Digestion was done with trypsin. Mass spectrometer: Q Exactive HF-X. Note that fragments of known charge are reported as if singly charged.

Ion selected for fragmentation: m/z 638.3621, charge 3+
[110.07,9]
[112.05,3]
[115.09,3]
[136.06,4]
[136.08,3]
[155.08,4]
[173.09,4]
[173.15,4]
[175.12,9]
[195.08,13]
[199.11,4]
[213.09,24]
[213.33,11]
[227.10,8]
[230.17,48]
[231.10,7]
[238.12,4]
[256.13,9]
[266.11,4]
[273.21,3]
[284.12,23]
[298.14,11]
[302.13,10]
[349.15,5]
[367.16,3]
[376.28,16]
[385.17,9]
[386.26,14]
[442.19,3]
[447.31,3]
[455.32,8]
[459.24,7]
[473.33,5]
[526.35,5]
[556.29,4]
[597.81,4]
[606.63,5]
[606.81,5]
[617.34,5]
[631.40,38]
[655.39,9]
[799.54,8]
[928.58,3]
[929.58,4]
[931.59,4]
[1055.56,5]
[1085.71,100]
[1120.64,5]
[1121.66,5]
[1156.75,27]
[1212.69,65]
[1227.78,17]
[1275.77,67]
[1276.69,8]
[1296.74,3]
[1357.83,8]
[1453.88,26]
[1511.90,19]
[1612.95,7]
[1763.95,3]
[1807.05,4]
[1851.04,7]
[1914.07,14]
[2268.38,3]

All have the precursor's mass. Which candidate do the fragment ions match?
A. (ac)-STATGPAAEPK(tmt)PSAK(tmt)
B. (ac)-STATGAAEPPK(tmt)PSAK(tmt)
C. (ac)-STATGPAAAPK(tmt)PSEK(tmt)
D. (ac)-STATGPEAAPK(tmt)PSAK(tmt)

Which one? D, (ac)-STATGPEAAPK(tmt)PSAK(tmt). Matched b and y ions per candidate: 7 for A, 7 for B, 4 for C and 9 for D.

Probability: 99%
Peak assignments: 1085.71 (y(6)), 230.17 (tag ion), 631.40 (y(4)), 1156.75 (y(7)), 1453.88 (y(10)), 213.09 (b(2)-H2O), 284.12 (b(3)-H2O), 1227.78 (y(8)), 376.28 (y(1)), 298.14 (int(PEA)), 302.13 (b(3)), 256.13 (int(TGP)), 385.17 (b(4)-H2O), 231.10 (b(2)), 526.35 (int(APK(tmt))), 238.12 (int(TGP-H2O)), 447.31 (y(2)), 442.19 (b(5)-H2O)